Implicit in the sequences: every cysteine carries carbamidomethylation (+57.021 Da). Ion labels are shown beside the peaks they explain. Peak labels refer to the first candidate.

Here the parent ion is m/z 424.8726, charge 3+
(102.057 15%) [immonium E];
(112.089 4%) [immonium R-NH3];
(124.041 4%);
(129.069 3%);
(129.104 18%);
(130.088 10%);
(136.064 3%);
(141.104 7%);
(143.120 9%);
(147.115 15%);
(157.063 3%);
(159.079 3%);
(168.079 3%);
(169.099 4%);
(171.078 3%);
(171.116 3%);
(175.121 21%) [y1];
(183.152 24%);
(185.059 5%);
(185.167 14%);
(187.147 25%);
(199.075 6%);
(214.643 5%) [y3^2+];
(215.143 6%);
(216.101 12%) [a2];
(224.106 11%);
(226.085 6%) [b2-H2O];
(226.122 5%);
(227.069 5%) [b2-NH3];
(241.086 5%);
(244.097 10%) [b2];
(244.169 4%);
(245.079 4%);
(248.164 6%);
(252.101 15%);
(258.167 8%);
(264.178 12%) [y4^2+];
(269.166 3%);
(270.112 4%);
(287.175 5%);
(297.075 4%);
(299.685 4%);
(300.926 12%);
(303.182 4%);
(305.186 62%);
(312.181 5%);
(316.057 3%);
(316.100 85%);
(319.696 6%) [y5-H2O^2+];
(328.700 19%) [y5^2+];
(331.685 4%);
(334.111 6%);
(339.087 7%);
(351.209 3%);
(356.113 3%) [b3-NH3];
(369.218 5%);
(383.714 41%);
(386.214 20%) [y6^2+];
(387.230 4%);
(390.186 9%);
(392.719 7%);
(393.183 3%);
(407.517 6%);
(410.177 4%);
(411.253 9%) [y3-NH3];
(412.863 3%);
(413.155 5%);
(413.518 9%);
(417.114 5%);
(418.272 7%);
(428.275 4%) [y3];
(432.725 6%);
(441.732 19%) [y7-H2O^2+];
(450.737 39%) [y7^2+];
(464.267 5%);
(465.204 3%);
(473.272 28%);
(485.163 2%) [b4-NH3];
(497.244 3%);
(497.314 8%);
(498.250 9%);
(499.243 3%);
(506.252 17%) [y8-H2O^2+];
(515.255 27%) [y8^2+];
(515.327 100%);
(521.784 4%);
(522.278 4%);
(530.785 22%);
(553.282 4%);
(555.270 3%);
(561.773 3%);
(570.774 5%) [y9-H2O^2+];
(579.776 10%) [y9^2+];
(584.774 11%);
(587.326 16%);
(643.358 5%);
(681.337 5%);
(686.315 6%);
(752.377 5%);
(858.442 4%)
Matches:
* NEEEDEVPRR (very strong)
Modified residues: none
Share of listed intensity explained: 25%
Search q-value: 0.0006
Protein match: Probable DNA-directed RNA polymerase subunit delta (rpoE, A0AAW9JTI0)
Residues: 95-104
Protein's organism: Carnobacterium maltaromaticum
Observed mass: 1271.596 Da

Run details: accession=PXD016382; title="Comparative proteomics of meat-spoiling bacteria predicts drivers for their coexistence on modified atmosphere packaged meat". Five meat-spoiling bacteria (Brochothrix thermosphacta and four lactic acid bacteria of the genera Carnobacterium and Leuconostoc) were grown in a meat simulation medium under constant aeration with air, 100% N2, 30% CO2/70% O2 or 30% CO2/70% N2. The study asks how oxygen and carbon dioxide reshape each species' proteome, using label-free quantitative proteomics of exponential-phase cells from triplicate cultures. The sample: material: bacterial cells; medium: meat simulation medium; time: exponential growth phase. The peptides come from proteins digested with trypsin. Recorded with HCD fragmentation (instrument: Q Exactive HF-X).